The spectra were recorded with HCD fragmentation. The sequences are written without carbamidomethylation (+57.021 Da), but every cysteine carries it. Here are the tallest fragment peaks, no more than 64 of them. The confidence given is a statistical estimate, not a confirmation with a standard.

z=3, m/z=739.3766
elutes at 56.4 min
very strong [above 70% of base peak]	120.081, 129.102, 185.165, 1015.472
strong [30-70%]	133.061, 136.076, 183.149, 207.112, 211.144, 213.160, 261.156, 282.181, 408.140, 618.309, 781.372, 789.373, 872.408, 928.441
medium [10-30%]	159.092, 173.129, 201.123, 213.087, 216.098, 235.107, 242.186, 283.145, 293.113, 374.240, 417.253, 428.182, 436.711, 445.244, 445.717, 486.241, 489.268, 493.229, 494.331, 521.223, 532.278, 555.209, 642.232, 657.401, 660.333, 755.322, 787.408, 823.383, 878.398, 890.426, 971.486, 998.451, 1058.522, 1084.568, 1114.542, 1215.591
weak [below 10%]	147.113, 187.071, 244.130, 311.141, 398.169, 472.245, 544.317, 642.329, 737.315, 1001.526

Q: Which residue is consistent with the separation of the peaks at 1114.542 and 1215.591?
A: Gap 101.049: threonine (T), residue mass 101.048.

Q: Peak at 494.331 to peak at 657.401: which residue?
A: The residue matching the gap of 163.070 is tyrosine (Y), residue mass 163.063.

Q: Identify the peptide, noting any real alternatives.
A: VLPLAYSQETVSFYEDLKN
Confidence: 0.99

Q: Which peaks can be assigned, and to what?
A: 133.061 -> y1; 261.156 -> y2; 374.240 -> y3; 489.268 -> y4; 618.309 -> y5; 781.372 -> y6; 928.441 -> y7; 1015.472 -> y8; 1114.542 -> y9; 1215.591 -> y10; 213.160 -> b2; 494.331 -> b5; 657.401 -> b6; 1001.526 -> b9; 244.130 -> y2-NH3; 472.245 -> y4-NH3; 998.451 -> y8-NH3; 1084.568 -> b10-H2O; 185.165 -> a2; 173.129 -> TV-CO internal; 183.149 -> LP-CO internal; 201.123 -> TV internal; 207.112 -> AY-CO internal; 211.144 -> LP internal; 216.098 -> SQ internal; 235.107 -> AY internal; 242.186 -> LK internal; 282.181 -> PLA internal; 283.145 -> FY-CO internal; 293.113 -> YE internal; 311.141 -> FY internal; 398.169 -> SFY internal; 408.140 -> YED internal; 445.244 -> PLAY internal; 521.223 -> YEDL internal; 532.278 -> PLAYS internal; 555.209 -> FYED internal; 660.333 -> PLAYSQ internal; 120.081 -> F immonium; 136.076 -> Y immonium

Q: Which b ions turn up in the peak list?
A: b2, b5, b6 and b9.

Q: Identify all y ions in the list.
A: y1, y2, y3, y4, y5, y6, y7, y8, y9 and y10.